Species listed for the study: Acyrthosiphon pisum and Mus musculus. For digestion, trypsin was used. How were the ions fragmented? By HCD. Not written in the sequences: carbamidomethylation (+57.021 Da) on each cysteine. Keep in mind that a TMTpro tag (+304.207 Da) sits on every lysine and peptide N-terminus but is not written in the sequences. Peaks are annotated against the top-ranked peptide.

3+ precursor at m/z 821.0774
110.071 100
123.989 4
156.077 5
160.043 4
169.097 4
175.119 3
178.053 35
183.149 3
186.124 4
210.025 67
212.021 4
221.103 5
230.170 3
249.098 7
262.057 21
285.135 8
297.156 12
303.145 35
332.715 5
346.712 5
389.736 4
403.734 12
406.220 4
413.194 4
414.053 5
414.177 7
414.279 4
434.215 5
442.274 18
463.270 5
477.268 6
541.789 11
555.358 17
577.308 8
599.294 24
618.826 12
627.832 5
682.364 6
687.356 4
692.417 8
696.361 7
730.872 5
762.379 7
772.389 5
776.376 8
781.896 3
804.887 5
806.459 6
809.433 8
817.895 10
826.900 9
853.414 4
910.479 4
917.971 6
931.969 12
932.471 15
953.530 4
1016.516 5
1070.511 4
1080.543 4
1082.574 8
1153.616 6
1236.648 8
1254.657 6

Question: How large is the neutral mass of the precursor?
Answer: A neutral mass of 2460.210 Da follows from (m/z − 1.00728) × 3.

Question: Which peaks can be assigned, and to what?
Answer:
303.15,y2
599.29,y5
809.43,y7
910.48,y8
1070.51,y9
442.27,b1
555.36,b2
692.42,b3
346.71,b3++
806.46,b4
403.73,b4++
953.53,b5
477.27,b5++
1082.57,b6
541.79,b6++
1153.62,b7
577.31,b7++
1254.66,b8
627.83,b8++
696.36,b9++
776.38,b10++
826.90,b11++
931.97,b13++
285.14,y2-H2O
413.19,y3-H2O
414.18,y3-NH3
1236.65,b8-H2O
618.83,b8-H2O++
687.36,b9-H2O++
817.90,b11-H2O++
414.28,a1
169.10,internal-PA
297.16,internal-PAQ
434.22,internal-PAQH
110.07,immonium H
932.47,b13++ isotope

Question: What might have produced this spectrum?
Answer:
* HLHNFEATHCTPLPAQHF, firm, 99%

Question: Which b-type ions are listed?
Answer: b1, b2, b3, b4, b5, b6, b7, b8, b9, b10, b11 and b13.

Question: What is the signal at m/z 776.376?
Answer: Peak at m/z 776.376, assigned b10++: the first 10 residues (HLHNFEATHC), charge 2+.

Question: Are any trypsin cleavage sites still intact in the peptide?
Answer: Missed sites: 0.

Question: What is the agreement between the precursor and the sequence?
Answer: Using the theoretical m/z of 821.0767, one obtains an error of +0.9 ppm.